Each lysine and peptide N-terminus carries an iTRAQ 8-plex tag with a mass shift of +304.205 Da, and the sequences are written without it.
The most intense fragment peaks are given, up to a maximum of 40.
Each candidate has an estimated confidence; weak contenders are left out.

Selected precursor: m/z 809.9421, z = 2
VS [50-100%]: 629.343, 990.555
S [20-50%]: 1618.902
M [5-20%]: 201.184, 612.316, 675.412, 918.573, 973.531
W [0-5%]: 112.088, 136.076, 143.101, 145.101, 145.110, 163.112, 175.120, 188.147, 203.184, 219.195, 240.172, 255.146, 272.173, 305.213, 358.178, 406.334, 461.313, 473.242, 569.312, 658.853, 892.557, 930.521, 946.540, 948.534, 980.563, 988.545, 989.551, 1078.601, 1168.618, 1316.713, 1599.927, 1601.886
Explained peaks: 175.120 [y1]; 272.173 [y2]; 629.343 [y5]; 461.313 [b1]; 675.412 [b3]; 990.555 [b6]; 255.146 [y2-NH3]; 612.316 [y5-NH3]; 973.531 [b6-NH3]; 358.178 [int(PPY)]; 112.088 [imm R-NH3]; 136.076 [imm Y]; 305.213 [cleaved tag]
Peptide: RVDTVDPPYPR (99%)
Calculated monoisotopic mass: 1617.8782 Da
Bond coverage: 5 of 10
Protein match: Vitronectin (VTN, P04004)
Taxon: Homo sapiens
Order taken from the database: V2-D3, T4-D6, P7-Y9

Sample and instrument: Organism: Homo sapiens. Recorded for this sample: material: wound scraping; clinical group: neuropathic diabetic foot ulcer. Protease for the digest: trypsin. The mass spectrometer was Q Exactive. Fragment peaks have been charge-reduced to 1+ wherever their charge could be determined.